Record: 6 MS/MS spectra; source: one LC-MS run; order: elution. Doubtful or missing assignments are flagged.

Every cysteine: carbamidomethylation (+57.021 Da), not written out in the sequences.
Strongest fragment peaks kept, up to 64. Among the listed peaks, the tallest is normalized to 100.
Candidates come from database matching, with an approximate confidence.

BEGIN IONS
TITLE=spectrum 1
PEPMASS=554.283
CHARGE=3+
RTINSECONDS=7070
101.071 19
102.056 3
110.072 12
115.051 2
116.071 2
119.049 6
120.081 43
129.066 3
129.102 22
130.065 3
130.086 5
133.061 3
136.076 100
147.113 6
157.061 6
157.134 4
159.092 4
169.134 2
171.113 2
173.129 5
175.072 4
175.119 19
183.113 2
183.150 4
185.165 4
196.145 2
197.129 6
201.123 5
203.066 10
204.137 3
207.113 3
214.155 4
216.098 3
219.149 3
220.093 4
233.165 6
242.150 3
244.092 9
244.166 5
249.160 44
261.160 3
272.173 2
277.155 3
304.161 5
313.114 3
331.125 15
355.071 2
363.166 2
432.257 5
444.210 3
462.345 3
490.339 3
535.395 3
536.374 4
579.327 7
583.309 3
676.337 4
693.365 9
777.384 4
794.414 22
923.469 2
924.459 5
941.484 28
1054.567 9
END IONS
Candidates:
* YISDQLFTNFKER (prob. 0.99)
Formula: C76H113N19O23
Peaks accounted for: 175.119: y1+ | 304.161: y2+ | 432.257: y3+ | 579.327: y4+ | 693.365: y5+ | 794.414: y6+ | 941.484: y7+ | 1054.567: y8+ | 277.155: b2+ | 676.337: y5-NH3+ | 777.384: y6-NH3+ | 923.469: y7-H2O+ | 924.459: y7-NH3+ | 583.309: y9-NH3++ | 249.160: a2+ | 173.129: IS-CO internal | 175.072: SD-CO internal | 183.113: IS-H2O internal | 201.123: IS internal | 203.066: SD internal | 214.155: QL-CO internal | 216.098: TN internal | 233.165: LF-CO internal | 242.150: QL internal | 244.092: DQ internal | 261.160: LF internal | 313.114: SDQ-H2O internal | 331.125: SDQ internal | 363.166: FTN internal | 444.210: ISDQ internal | 101.071: immonium Q | 102.056: immonium E | 120.081: immonium F | 136.076: immonium Y

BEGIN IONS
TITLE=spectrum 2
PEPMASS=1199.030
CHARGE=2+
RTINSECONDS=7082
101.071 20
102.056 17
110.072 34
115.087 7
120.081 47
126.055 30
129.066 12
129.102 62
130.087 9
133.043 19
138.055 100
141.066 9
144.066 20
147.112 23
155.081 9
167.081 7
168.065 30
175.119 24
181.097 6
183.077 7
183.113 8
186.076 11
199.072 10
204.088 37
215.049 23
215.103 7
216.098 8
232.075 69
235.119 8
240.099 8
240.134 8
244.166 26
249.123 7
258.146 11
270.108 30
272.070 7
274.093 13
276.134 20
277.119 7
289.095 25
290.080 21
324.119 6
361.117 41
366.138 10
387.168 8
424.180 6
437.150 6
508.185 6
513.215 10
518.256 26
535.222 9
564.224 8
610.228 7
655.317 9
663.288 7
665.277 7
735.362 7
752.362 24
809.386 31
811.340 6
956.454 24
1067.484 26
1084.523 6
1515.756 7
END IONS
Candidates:
* ACEFAGFQCQIQFGPHNEQK as its M+1 isotope (prob. 0.85)
Formula: C104H150N30O32S2
Peaks accounted for: 147.112: y1+ | 518.256: y4+ | 655.317: y5+ | 752.362: y6+ | 809.386: y7+ | 956.454: y8+ | 1084.523: y9+ | 232.075: b2+ | 361.117: b3+ | 508.185: b4+ | 129.102: y1-H2O+ | 130.087: y1-NH3+ | 258.146: y2-NH3+ | 1067.484: y9-NH3+ | 276.134: FAG internal | 437.150: CEF internal | 564.224: FQCQ internal | 101.071: immonium Q | 102.056: immonium E | 110.072: immonium H | 120.081: immonium F | 133.043: immonium C(cam)

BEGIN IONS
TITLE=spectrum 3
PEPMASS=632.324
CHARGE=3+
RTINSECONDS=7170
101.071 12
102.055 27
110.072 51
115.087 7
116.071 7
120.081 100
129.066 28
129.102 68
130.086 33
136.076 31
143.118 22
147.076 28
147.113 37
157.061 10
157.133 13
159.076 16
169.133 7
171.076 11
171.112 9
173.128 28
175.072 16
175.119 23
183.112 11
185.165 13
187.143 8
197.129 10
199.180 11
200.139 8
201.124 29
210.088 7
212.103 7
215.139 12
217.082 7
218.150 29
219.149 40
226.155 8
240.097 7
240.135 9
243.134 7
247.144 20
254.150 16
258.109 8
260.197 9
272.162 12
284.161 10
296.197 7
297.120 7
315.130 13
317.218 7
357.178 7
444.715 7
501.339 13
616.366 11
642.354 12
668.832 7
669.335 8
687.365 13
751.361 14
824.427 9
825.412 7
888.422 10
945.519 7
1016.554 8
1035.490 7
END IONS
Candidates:
* SSTGILSLTFHTDM[Oxidation]AVAK (prob. 0.90)
Formula: C82H135N21O28S
Peaks accounted for: 147.113: y1+ | 218.150: y2+ | 317.218: y3+ | 751.361: y7+ | 888.422: y8+ | 444.715: y8++ | 1035.490: y9+ | 668.832: y12++ | 175.072: b2+ | 129.102: y1-H2O+ | 130.086: y1-NH3+ | 200.139: y2-H2O+ | 201.124: y2-NH3+ | 687.365: y7-CH4SO+ | 824.427: y8-CH4SO+ | 157.061: b2-H2O+ | 258.109: b3-H2O+ | 315.130: b4-H2O+ | 147.076: a2+ | 254.150: TGI-H2O internal | 272.162: TGI internal | 110.072: immonium H | 120.081: immonium F | 669.335: y12++ isotope

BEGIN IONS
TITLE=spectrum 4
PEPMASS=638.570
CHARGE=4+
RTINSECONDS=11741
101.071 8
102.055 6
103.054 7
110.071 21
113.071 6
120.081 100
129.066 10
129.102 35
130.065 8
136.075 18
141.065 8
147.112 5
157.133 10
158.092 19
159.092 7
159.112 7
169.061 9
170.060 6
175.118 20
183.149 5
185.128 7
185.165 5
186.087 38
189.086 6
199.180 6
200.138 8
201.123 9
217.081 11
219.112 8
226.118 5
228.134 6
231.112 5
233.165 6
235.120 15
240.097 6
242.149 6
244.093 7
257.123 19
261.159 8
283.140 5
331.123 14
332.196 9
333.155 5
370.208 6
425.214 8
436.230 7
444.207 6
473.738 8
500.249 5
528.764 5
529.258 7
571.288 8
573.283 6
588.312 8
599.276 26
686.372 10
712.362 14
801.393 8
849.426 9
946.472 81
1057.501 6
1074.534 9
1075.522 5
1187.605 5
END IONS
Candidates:
* NAALFALGQ[Deamidated]FSENLQPHISSYSR (prob. 0.50)
* NAALFALGQFSEN[Deamidated]LQPHISSYSR (prob. 0.45)
* NAALFALGQFSENLQ[Deamidated]PHISSYSR (prob. 0.05)
Same sequence; the site is what is uncertain.
Peaks accounted for for the leading candidate: 175.118: y1+ | 425.214: y3+ | 599.276: y5+ | 712.362: y6+ | 849.426: y7+ | 946.472: y8+ | 473.738: y8++ | 1074.534: y9+ | 1187.605: y10+ | 186.087: b2+ | 257.123: b3+ | 370.208: b4+ | 588.312: b6+ | 1057.501: y9-NH3+ | 528.764: y9-H2O++ | 529.258: y9-NH3++ | 169.061: b2-NH3+ | 240.097: b3-NH3+ | 500.249: b5-NH3+ | 571.288: b6-NH3+ | 158.092: a2+ | 157.133: AL-CO internal | 185.128: AL internal | 189.086: SE-CO internal | 200.138: NL-CO internal | 201.123: IS internal | 217.081: SE internal | 219.112: FA internal | 226.118: QP internal | 228.134: NL internal | 233.165: LF-CO internal | 235.120: PH internal | 242.149: LQ internal | 244.093: EN internal | 261.159: LF internal | 331.123: SEN internal | 332.196: ALF internal | 444.207: SENL internal | 101.071: immonium Q | 102.055: immonium E | 110.071: immonium H | 120.081: immonium F | 136.075: immonium Y

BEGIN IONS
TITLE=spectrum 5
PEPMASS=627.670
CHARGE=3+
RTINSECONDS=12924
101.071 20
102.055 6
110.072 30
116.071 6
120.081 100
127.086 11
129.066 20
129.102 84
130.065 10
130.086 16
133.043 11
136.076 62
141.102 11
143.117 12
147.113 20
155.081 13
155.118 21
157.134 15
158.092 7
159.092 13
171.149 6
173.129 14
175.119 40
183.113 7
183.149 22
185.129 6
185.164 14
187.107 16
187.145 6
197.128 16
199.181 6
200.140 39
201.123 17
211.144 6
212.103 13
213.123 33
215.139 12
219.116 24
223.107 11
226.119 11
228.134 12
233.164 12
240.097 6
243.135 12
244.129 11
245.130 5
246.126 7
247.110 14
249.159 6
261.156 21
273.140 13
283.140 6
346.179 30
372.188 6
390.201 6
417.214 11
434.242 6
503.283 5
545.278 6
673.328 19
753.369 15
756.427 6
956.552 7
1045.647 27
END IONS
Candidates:
* M[Oxidation]VVAQQLASALSYLENK (prob. 0.90)
Formula: C82H137N21O27S
Peaks accounted for: 147.113: y1+ | 261.156: y2+ | 390.201: y3+ | 503.283: y4+ | 753.369: y6+ | 247.110: b2+ | 346.179: b3+ | 417.214: b4+ | 545.278: b5+ | 673.328: b6+ | 129.102: y1-H2O+ | 130.086: y1-NH3+ | 244.129: y2-NH3+ | 372.188: y3-H2O+ | 183.113: b2-CH4SO+ | 219.116: a2+ | 101.071: immonium Q | 102.055: immonium E | 136.076: immonium Y

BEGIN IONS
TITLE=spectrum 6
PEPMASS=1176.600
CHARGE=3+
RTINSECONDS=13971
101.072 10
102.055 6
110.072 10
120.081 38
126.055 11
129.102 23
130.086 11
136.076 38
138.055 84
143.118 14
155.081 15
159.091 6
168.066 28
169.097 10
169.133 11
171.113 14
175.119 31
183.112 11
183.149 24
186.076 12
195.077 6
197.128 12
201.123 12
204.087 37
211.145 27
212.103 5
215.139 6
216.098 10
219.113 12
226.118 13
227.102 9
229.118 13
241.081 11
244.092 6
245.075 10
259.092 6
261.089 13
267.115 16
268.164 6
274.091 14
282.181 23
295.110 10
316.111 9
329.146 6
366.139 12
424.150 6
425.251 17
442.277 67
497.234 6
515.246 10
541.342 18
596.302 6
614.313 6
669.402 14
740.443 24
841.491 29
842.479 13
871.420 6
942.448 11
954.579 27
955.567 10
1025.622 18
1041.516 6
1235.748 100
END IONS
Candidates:
* AVENTVQEAVGQDEAVYMEEVPLALTAQVPGLR as its M+1 isotope (prob. 0.90)
Formula: C153H248N40O53S
Peaks accounted for: 175.119: y1+ | 442.277: y4+ | 541.342: y5+ | 669.402: y6+ | 740.443: y7+ | 841.491: y8+ | 954.579: y9+ | 1025.622: y10+ | 1235.748: y12+ | 171.113: b2+ | 515.246: b5+ | 614.313: b6+ | 871.420: b8+ | 942.448: b9+ | 1041.516: b10+ | 425.251: y4-NH3+ | 497.234: b5-H2O+ | 596.302: b6-H2O+ | 143.118: a2+ | 155.081: PG internal | 169.133: VP-CO internal | 183.112: TV-H2O internal | 183.149: PL-CO internal | 197.128: VP internal | 201.123: TV internal | 211.145: PL internal | 215.139: LT internal | 216.098: NT internal | 229.118: VE internal | 241.081: EE-H2O internal | 244.092: EN internal | 245.075: DE internal | 259.092: EE internal | 261.089: ME internal | 267.115: YM-CO internal | 268.164: PGL internal | 282.181: PLA internal | 295.110: YM internal | 316.111: DEA internal | 329.146: QEA internal | 101.072: immonium Q | 102.055: immonium E | 136.076: immonium Y

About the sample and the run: The sample under study is from Homo sapiens. Sample details: strain: HUVEC (primary human umbilical vein endothelial cells); material: endothelial cells; treatment: interleukin 1-beta; extract: cytoplasmic fraction; method: Q Exactive, data-dependent acquisition, label-free. For digestion, trypsin was used. Which fragmentation method? HCD.